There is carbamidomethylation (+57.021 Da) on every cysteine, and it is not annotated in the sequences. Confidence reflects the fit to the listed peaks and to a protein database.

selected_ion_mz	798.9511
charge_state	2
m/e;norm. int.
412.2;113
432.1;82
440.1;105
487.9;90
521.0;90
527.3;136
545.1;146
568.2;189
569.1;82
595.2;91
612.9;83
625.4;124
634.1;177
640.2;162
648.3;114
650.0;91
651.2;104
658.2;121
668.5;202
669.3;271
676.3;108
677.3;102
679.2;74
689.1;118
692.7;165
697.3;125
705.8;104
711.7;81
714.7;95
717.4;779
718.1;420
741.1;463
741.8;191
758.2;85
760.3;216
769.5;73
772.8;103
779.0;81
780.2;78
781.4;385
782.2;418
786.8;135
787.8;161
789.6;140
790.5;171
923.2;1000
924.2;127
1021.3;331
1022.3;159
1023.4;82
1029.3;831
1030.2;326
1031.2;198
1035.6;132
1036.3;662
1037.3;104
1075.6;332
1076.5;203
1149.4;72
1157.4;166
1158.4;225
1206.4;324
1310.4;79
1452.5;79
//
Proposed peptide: VINIQPDEISSIIR
Assignment confidence: probable
Lower-ranked matches: none close
PTMs: none
Theoretical neutral mass: 1595.8883 Da
Mass error: -0.4 ppm
Explained intensity: 17%
Bonds covered: 4 of 13
Measured neutral mass: 1595.888 Da
Fragment matches: [(412.2, "a4"), (440.1, "b4"), (487.9, "y4"), (568.2, "b5"), (569.1, "b5 isotope"), (648.3, "b6-NH3"), (692.7, "y12^2+"), (1029.3, "y9"), (1030.2, "y9 isotope"), (1157.4, "y10")]

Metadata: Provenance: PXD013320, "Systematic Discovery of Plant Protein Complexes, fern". The sample derives from Ceratopteris richardii. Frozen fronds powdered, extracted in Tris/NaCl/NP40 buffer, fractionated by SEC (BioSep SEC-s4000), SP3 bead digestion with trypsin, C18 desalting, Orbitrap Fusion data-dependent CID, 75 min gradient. The sample: run type: fraction series; material: frond extract; extract: native extract, size exclusion chromatography. Proteolysis: trypsin. Tandem mass spectra were obtained on Orbitrap Fusion. Fragments were measured at unit resolution, so match them within 0.5 m/z.